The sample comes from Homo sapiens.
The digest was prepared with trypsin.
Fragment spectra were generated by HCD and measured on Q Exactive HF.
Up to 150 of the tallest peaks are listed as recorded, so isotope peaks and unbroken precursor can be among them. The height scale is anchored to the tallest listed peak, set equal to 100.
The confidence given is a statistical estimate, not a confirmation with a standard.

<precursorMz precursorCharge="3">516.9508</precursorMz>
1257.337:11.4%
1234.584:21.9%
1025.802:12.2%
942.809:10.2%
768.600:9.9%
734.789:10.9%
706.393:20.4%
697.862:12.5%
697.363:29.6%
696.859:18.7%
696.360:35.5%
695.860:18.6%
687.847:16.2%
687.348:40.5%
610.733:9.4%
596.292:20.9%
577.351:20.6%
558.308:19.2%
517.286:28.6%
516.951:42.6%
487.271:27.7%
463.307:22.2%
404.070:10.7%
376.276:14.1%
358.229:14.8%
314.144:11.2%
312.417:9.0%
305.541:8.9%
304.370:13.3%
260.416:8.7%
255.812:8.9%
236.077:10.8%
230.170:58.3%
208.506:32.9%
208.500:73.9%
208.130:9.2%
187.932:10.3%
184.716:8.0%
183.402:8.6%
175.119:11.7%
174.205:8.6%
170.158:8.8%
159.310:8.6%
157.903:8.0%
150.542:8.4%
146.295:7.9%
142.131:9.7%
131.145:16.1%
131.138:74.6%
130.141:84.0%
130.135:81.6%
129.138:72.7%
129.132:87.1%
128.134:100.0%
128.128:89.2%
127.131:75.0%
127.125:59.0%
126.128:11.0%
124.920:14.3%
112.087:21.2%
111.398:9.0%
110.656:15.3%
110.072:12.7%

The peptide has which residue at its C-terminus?
The residue is lysine (K).

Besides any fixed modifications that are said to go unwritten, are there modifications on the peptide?
Yes. Modification list: a TMT 6/10/11-plex tag on the N-terminus and a TMT 6/10/11-plex tag on K9.

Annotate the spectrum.
imm(R-NH3) (112.087), reporter ion (126.128), reporter ion (127.125), reporter ion (127.131), reporter ion (128.128), reporter ion (128.134), reporter ion (129.132), reporter ion (129.138), reporter ion (130.135), reporter ion (130.141), reporter ion (131.138), reporter ion (131.145), tag ion (230.170), b1 (358.229), y1 (376.276), y2 (463.307), b2 (487.271), prec+++ (516.951), prec+++ 13C (517.286), b3 (558.308), y3 (577.351), b4 (687.348), y4 (706.393)

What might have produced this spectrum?
[+229.1629]-QEAERENSK[+229.1629]
Confidence: 0.99

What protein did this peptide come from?
LIM domain only protein 7 (LMO7, Q8WWI1), residues 1265 to 1273.

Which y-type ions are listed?
y1, y2, y3 and y4.